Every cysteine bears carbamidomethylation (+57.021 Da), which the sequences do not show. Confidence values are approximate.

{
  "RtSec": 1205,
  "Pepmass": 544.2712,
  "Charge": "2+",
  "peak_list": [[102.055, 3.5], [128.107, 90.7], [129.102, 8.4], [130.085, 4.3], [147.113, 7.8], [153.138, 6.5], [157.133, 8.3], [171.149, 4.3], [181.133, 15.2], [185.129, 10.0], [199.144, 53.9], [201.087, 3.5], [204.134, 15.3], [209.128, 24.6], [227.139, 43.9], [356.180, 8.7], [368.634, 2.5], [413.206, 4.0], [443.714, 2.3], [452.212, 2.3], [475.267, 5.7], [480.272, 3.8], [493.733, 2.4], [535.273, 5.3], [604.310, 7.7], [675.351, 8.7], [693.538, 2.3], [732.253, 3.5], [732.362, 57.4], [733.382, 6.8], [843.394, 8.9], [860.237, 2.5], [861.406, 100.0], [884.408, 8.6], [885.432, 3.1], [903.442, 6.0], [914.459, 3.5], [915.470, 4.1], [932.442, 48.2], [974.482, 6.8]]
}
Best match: [Acetyl]-LAEGAERDGK (prob. 0.99)
Modifications: acetylation on the N-terminus
Calculated monoisotopic mass: 1086.5306 Da
Organism: Homo sapiens
Observed mass: 1086.528 Da
Labelled peaks: {"102.055": "immonium E", "128.107": "a1", "129.102": "y1-H2O", "130.085": "y1-NH3", "147.113": "y1", "199.144": "a2", "201.087": "int. AE", "204.134": "y2", "209.128": "b2-H2O", "227.139": "b2", "356.180": "b3", "413.206": "b4", "475.267": "y4", "535.273": "precursor-H2O^2", "604.310": "y5", "675.351": "y6", "732.362": "y7", "843.394": "y8-H2O", "861.406": "y8", "884.408": "b8", "932.442": "y9"}

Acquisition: Species of origin: Homo sapiens. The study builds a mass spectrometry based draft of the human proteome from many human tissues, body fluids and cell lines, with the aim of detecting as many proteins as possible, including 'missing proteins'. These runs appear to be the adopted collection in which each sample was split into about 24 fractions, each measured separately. The sample was digested using trypsin. Fragmentation technique: HCD.